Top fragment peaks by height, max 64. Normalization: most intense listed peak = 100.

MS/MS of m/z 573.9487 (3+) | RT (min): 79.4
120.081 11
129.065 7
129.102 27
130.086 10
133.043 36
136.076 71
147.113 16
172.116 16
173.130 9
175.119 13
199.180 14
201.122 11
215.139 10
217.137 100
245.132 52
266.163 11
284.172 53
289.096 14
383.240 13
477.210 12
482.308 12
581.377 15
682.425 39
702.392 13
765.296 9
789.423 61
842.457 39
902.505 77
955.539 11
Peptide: QGYQC[Carbamidomethyl]QIC[Carbamidomethyl]TVVVHK
Chance of being right: 99%
Modifications: carbamidomethylation on C5 and carbamidomethylation on C8; Monoisotopic mass: 1718.8232 Da; Precursor error: +0.6 ppm; Matched intensity: 48%; Bonds covered: 9 of 13; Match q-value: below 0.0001; Taxon: Caenorhabditis elegans; Measured neutral mass: 1718.824 Da
Marked peaks: 129.102: y1-H2O+; 130.086: y1-NH3+; 133.043: imm(C(cam)); 136.076: imm(Y); 147.113: y1+; 266.163: y2-H2O+; 284.172: y2+; 383.240: y3+; 477.210: b4+; 482.308: y4+; 581.377: y5+; 682.425: y6+; 765.296: b6+; 842.457: y7+; 955.539: y8+

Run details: Organism: Caenorhabditis elegans. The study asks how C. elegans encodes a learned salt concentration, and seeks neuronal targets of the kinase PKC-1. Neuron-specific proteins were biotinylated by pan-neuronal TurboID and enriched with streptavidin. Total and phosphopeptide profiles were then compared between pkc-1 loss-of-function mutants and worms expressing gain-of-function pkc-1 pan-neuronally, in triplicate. Experimental condition: material: whole animals, neuronal proteins labelled by TurboID; genotype: pan-neuronal pkc-1(A160E) gain of function; pan-neuronal TurboID; time: young adult; extract: streptavidin-enriched proteins, total peptides. Digestion was done with trypsin. Fragmentation was carried out by HCD, with Q Exactive HF as the instrument.